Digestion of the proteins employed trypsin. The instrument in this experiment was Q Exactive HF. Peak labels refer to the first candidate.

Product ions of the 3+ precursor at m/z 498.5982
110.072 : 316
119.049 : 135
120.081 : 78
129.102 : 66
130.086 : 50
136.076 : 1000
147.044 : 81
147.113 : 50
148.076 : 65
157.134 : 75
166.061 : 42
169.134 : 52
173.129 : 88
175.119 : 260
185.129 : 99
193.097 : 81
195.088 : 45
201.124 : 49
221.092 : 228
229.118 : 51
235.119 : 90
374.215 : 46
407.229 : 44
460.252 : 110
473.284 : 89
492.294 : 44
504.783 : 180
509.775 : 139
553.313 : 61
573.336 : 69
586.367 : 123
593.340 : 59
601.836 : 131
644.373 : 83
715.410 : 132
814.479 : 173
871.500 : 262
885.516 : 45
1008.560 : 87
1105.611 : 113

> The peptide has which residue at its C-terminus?
R, that is, arginine.

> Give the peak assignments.
y1+ +R (175.12); y4+ +GLD (460.25); y5+ +L (573.34); y6+ +A (644.37); y8+ +GI (814.48); y9+ +G (871.50); y10+ +H (1008.56); y10++ (504.78); y11+ +P (1105.61); y11++ (553.31); y12++ +P (601.84); b2+ +YG (221.09); a2+ (193.10); internal IA-CO (157.13); internal IA (185.13); internal HG (195.09); internal LD-CO (201.12); internal LD (229.12); internal PH (235.12); Imm-H (110.07); Imm-Y (136.08)

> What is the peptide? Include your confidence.
1. YGAPPHGGIALGLDR, 0.99